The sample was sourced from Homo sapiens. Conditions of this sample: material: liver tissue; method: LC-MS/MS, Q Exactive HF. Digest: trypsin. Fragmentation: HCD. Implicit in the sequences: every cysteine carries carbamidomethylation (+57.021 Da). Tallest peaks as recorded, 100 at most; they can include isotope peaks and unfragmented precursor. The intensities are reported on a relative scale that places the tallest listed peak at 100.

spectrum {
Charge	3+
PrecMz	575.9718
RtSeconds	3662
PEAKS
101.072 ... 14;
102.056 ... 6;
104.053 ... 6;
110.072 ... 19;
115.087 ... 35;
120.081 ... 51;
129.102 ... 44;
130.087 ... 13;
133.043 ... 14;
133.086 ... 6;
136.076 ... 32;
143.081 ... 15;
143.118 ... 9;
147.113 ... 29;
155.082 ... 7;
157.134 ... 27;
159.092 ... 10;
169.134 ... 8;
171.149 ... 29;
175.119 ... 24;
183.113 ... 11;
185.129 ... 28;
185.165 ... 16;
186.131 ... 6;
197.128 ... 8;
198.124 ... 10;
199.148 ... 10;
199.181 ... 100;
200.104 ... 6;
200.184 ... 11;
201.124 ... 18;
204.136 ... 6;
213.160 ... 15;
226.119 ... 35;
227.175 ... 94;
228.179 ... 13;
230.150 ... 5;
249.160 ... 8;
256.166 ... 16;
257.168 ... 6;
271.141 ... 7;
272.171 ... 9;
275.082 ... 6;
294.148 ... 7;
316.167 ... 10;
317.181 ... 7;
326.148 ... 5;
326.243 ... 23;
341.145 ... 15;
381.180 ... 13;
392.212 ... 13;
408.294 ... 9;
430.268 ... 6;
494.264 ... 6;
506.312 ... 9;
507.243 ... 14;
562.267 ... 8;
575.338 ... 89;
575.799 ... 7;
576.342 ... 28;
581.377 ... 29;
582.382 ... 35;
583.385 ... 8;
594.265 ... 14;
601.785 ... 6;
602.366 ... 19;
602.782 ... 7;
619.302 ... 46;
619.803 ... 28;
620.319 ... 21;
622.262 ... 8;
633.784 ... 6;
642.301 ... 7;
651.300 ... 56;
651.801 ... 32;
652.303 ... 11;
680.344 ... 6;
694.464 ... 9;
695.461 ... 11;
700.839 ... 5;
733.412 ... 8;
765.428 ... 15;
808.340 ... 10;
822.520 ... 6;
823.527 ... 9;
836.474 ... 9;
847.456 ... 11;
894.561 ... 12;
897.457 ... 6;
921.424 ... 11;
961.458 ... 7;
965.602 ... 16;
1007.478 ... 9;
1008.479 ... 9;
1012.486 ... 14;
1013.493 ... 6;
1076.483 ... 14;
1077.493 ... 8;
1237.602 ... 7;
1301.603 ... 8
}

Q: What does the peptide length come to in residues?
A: The peptide has 15 residues.

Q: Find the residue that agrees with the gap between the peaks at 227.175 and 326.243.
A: The step is 99.068; valine (V) has residue mass 99.068 and matches it.

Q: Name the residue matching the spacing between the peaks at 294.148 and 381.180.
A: The gap comes to 87.032. The residue that fits is serine (S), residue mass 87.032.

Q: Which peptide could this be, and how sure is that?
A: LLVVPQDGSHWLSM[Oxidation]K (very strong)

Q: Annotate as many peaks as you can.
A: a2 (199.181) | b2 (227.175) | y11^2 (651.300) | y11-CH4SO^2 (619.302) | y1-H2O (129.102) | y11^2 M+1 (651.801) | y1 (147.113) | y11-CH4SO^2 M+1 (619.803) | b3 (326.243) | H immonium (110.072) | int. PQD (341.145) | y9 (1076.483) | y10-NH3^2 (594.265) | y9-CH4SO (1012.486) | Q immonium (101.072) | y1-NH3 (130.087) | y3 (381.180) | b2 M+1 (228.179) | a2 M+1 (200.184) | y11^2 M+2 (652.303) | W immonium (159.092) | y11 (1301.603) | y9 M+1 (1077.493) | int. PQDGSH (622.262) | y11-H2O^2 (642.301) | y3-CH4SO (317.181) | y2 (294.148) | y8 (961.458) | y11-CH4SO (1237.602) | y4-CH4SO (430.268) | y9-CH4SO M+1 (1013.493) | y4 (494.264) | y5 (680.344) | M immonium (104.053) | y8-CH4SO (897.457) | y12^2 (700.839) | y2-CH4SO (230.150)

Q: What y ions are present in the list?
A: y1, y2, y3, y4, y5, y8, y9, y11 and y12.